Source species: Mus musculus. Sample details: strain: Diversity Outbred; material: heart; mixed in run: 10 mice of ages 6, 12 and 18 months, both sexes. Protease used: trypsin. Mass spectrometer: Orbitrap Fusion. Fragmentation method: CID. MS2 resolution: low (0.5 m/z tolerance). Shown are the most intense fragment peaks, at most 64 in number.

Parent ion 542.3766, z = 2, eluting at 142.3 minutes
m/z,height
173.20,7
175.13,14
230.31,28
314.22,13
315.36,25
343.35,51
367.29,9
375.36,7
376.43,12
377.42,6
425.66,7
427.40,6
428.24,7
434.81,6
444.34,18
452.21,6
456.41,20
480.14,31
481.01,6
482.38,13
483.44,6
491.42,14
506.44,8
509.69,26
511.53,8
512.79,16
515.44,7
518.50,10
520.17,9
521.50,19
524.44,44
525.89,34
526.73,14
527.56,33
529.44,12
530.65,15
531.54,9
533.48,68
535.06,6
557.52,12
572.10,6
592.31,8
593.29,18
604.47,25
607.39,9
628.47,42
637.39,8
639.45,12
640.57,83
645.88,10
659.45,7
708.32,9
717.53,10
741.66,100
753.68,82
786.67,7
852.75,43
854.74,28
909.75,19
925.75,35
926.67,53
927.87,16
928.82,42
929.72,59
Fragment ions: [(175.13, "y1"), (444.34, "y4"), (557.52, "y5"), (628.47, "y6"), (741.66, "y7"), (343.35, "b1"), (456.41, "b2"), (527.56, "b3"), (640.57, "b4"), (753.68, "b5"), (852.75, "b6"), (909.75, "b7"), (427.40, "y4-NH3"), (315.36, "a1"), (533.48, "p-H2O^2+")]
Suggested sequence: (+229.16)-LLAIIVGR (prob. 0.99)
Mods: a TMT 6/10/11-plex tag on the N-terminus
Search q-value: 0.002